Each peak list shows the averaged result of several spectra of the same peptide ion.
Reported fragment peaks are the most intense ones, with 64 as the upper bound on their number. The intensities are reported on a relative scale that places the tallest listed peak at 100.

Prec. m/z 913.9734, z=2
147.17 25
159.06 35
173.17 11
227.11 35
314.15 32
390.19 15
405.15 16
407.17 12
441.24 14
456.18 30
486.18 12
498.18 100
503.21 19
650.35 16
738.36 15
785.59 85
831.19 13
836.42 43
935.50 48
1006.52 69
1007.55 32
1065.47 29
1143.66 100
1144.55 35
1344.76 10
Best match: DAAPESIHAVVSFLQSR [99%]
Formula: C80H127N23O26
Monoisotopic mass: 1825.9323 Da
Intensity explained: 63%
Bond coverage: 8 of 16
Order not shown by the fragments: D1-A3, P4-I7, V11-S12, Q15-R17
Explained peaks:
147.17 25 unknown
159.06 35 a2
173.17 11 unknown
227.11 35 unknown
314.15 32 unknown
390.19 15 y3
405.15 16 unknown
407.17 12 unknown
441.24 14 unknown
456.18 30 a5
486.18 12 y4-NH3
498.18 100 unknown
503.21 19 y4
650.35 16 y5
738.36 15 unknown
785.59 85 y14²⁺
831.19 13 unknown
836.42 43 y7
935.50 48 y8
1006.52 69 y9
1007.55 32 y9 M+1
1065.47 29 unknown
1143.66 100 y10
1144.55 35 y10 M+1
1344.76 10 unknown

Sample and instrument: In terms of species, the sample is from Zea mays. Fragmentation | HCD. Expect fragment mass errors of up to 0.5 m/z.